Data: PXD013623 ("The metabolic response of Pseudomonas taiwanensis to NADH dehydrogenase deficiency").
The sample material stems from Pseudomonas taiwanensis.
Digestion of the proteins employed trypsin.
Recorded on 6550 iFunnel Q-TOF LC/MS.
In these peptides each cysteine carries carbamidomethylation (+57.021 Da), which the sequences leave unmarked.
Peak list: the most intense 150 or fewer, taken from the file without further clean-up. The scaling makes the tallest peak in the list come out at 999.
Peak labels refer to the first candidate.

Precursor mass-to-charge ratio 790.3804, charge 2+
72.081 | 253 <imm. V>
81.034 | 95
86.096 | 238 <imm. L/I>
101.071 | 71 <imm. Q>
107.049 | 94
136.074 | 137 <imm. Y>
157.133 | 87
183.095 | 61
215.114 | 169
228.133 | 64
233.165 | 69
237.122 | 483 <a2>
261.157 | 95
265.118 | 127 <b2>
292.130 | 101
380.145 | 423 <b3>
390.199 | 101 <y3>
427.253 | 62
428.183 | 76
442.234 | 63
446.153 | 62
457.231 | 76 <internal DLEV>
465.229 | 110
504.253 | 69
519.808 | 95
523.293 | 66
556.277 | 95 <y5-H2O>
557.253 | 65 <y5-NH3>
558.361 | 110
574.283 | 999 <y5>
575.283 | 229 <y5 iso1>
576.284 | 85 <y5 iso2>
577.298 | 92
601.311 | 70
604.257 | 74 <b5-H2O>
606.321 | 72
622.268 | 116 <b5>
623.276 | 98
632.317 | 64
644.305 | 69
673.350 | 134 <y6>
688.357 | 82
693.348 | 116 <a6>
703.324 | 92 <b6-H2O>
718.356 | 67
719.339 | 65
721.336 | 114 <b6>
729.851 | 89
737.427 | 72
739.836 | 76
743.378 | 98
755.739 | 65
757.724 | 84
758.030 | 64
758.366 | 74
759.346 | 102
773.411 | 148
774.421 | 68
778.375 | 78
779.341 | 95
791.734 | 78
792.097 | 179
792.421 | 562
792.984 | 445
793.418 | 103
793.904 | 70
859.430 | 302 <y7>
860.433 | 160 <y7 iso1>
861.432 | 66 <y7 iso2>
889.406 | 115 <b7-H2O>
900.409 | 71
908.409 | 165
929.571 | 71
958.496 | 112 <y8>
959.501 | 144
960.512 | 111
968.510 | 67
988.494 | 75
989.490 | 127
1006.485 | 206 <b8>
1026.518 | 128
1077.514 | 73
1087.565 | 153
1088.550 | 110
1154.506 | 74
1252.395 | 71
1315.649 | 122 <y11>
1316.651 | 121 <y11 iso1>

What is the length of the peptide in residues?
Length: 13 residues.

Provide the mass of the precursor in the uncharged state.
Neutral mass = 2 × (m/z − 1.00728) = 1578.746 Da.

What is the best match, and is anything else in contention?
TYDLEVWVPSQDK
Est. probability: 0.99
Close rivals: n/a

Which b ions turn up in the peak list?
b2, b3, b5, b6 and b8.

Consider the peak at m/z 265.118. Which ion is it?
That's b2 at m/z 265.118, in other words the first 2 residues (TY), charge 1+.